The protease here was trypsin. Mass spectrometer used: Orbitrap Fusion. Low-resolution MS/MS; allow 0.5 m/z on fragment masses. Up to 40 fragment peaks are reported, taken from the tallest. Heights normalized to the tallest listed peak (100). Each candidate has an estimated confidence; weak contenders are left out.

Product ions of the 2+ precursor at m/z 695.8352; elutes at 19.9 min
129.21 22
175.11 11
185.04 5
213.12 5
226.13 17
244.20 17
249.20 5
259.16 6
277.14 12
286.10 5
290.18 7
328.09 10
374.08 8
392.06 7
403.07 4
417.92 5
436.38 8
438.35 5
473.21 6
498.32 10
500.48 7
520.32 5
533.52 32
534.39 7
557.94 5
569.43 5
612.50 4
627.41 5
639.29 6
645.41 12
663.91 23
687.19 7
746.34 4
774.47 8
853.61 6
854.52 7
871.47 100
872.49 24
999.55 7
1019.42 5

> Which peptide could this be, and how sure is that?
M[+15.9949]EDKPETAVAQR
Chance of being right: 99%

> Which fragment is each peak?
m/z 175.11: y1
m/z 473.21: y4
m/z 645.41: y6
m/z 774.47: y7
m/z 871.47: y8
m/z 436.38: y8^2+
m/z 557.94: y10^2+
m/z 277.14: b2
m/z 392.06: b3
m/z 520.32: b4
m/z 746.34: b6
m/z 286.10: y2-NH3
m/z 627.41: y6-H2O
m/z 854.52: y8-NH3
m/z 259.16: b2-H2O
m/z 249.20: a2
m/z 374.08: y3 or b3-H2O
m/z 872.49: y8 13C